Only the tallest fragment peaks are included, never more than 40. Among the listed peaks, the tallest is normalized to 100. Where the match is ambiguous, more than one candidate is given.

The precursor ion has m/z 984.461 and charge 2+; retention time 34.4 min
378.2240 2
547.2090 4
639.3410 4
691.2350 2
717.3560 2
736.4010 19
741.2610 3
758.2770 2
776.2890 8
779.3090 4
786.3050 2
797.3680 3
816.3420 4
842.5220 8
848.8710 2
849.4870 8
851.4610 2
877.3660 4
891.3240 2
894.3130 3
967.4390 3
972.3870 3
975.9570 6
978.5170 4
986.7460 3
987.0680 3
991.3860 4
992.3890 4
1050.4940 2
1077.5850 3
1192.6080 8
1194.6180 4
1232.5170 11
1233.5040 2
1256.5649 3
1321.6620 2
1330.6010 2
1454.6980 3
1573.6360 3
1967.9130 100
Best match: AEDTTEEDVEIPYVMVK (strong, 90%)
Modifications: none
Elemental formula: C85H134N18O33S
Monoisotopic mass: 1966.9081 Da
Explained intensity: 70%
Bonds covered: 7 of 16
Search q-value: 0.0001
From protein: Ubiquitin-activating enzyme E1 1 (PDIGIT_LOCUS1867, A0A9W4U4U1)
Residues: 1017-1033
Species: Periconia digitata
Cleavage: one end was not made by the enzyme
Order not shown by the fragments: A1-E6, Y13-K17
Marked peaks:
639.3410  y5
717.3560  y12-NH3++
736.4010  y6
758.2770  b7-H2O
776.2890  b7
849.4870  y7
891.3240  b8
972.3870  b9-H2O
975.9570  precursor-NH3++
978.5170  y8
1077.5850  y9
1192.6080  y10
1232.5170  b11
1321.6620  y11
1967.9130  precursor

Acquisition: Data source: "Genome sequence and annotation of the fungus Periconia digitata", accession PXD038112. The biological material was derived from Periconia digitata. Sample details: strain: Y3 (CNCM I-4278); material: mycelium. The sample was digested using trypsin. Spectrometer: timsTOF Pro.